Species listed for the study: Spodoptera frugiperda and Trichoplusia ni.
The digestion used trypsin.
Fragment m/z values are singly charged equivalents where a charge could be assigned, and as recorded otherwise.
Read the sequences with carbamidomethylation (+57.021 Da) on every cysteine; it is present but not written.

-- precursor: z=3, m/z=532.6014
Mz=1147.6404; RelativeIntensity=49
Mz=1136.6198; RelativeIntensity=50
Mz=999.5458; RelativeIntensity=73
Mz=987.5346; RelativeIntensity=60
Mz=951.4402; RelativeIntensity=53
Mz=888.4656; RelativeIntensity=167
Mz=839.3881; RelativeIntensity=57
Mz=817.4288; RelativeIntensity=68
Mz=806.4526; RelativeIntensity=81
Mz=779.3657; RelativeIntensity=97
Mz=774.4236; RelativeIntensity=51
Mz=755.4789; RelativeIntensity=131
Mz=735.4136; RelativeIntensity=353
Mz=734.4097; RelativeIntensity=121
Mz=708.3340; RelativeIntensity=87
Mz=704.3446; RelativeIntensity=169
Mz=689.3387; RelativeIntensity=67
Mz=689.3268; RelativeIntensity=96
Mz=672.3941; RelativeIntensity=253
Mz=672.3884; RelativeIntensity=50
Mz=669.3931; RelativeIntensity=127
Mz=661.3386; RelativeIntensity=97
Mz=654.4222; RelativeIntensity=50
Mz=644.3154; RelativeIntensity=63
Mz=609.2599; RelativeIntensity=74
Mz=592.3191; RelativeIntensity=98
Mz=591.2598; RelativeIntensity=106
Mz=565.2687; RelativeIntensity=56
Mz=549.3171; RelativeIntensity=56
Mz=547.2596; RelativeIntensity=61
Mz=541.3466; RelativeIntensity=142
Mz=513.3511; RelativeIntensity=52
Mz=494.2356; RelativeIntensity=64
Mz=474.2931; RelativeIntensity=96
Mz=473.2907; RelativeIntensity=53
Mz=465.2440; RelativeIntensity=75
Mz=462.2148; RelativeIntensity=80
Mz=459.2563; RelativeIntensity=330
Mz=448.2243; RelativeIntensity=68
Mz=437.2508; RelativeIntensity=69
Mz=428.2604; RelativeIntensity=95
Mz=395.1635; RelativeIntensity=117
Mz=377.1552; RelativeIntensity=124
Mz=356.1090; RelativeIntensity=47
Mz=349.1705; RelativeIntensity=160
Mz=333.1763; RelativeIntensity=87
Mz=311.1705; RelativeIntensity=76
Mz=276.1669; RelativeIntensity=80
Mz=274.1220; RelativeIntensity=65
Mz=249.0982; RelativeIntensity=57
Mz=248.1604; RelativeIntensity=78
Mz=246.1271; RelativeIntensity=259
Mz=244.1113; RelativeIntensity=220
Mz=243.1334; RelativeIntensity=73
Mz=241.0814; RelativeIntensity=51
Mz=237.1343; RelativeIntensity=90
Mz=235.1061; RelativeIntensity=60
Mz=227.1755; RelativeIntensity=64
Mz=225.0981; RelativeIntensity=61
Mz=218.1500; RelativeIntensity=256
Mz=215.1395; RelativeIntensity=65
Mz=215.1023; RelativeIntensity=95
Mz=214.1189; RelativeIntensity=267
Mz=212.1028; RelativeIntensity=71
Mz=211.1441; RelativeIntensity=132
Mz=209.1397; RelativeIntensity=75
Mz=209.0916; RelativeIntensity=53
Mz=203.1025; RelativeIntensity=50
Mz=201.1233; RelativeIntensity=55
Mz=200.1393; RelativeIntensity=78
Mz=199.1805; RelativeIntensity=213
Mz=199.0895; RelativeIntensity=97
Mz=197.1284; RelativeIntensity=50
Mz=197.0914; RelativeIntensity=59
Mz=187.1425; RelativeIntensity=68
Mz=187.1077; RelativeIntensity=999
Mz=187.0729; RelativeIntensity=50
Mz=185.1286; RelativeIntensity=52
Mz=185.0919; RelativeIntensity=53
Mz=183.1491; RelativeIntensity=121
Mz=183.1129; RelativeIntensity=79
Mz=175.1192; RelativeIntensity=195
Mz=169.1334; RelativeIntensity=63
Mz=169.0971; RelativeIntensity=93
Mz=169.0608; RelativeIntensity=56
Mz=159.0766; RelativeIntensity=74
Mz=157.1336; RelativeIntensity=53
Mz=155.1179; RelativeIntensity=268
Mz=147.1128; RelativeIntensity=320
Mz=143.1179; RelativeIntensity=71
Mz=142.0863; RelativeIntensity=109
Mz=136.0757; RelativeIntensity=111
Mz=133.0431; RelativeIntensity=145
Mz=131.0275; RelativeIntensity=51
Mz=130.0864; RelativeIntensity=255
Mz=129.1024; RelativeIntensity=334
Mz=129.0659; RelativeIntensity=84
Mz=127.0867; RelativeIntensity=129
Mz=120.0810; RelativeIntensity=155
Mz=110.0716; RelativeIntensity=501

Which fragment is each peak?
110.0716 (imm. H), 129.1024 (y1-H2O+), 130.0864 (y1-NH3+), 147.1128 (y1+), 187.1077 (a2+), 197.0914 (b2-H2O+), 200.1393 (y2-H2O+), 201.1233 (y2-NH3+), 215.1023 (b2+), 218.1500 (y2+), 333.1763 (y3+), 377.1552 (internal-EQH-H2O), 395.1635 (internal-EQH), 462.2148 (y4+), 494.2356 (internal-VEQH), 591.2598 (y5+), 609.2599 (b5+), 704.3446 (y6+), 708.3340 (b6+), 779.3657 (b7+), 817.4288 (y7+), 888.4656 (y8+), 987.5346 (y9+)

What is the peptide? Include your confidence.
  DVEQHVAILEEDAK 99%

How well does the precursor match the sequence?
Theoretical m/z 532.6019; mass error -0.9 ppm.

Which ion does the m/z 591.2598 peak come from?
The ion observed at m/z 591.2598 is y5+. It represents the last 5 residues (EEDAK), charge 1+.

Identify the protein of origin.
Probable ATP-dependent RNA helicase DDX46 (LOC118271814, A0A9R0D888, Spodoptera frugiperda), residues 588 to 601 (other genes whose proteins hold it: 1).

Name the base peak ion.
m/z 187.1077 is identified as a2+, representing the first 2 residues (DV), charge 1+, minus CO.